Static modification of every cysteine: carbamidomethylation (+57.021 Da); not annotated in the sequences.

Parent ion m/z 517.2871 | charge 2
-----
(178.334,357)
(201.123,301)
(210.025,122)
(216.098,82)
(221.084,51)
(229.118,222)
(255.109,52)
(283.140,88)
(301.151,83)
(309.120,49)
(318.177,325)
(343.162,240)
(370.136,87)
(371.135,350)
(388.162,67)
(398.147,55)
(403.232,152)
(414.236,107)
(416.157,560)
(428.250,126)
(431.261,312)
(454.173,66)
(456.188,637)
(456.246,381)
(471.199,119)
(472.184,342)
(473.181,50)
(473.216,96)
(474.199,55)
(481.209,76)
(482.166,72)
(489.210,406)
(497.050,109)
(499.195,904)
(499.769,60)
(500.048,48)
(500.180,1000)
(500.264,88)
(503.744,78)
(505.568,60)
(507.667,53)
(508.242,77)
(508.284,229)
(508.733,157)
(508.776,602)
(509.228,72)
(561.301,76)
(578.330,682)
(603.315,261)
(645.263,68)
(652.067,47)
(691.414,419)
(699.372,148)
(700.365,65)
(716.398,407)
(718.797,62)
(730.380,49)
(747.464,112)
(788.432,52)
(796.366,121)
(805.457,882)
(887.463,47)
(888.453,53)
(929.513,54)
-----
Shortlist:
1. DLNLFLGNK [99%]
PTMs: none
Elemental formula: C47H76N12O14
Monoisotopic mass: 1032.5604 Da
Precursor error: -0.7 ppm
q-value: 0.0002
Neutral mass: 1032.560 Da
Order taken from the database: D1-L2, G7-N8
Peak annotations: 318.18 = y3, 431.26 = y4, 578.33 = y5, 691.41 = y6, 805.46 = y7, 403.23 = y7++, 229.12 = b2, 343.16 = b3, 456.25 = b4, 603.32 = b5, 716.40 = b6, 887.46 = b8, 301.15 = y3-NH3, 414.24 = y4-NH3, 561.30 = y5-NH3, 788.43 = y7-NH3, 699.37 = b6-NH3, 201.12 = a2, 428.25 = a4, 508.28 = p-H2O++, 508.78 = p-NH3++

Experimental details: The sample was prepared from Staphylococcus aureus. Sample details: strain: USA300 JE2; material: cells; medium: tryptic soy agar with 100 mM MgCl2; time: 24 h growth; extract: streptavidin enrichment of probe-labelled proteins. Protease: trypsin. The instrument was LTQ Orbitrap, and the fragmentation method was CID.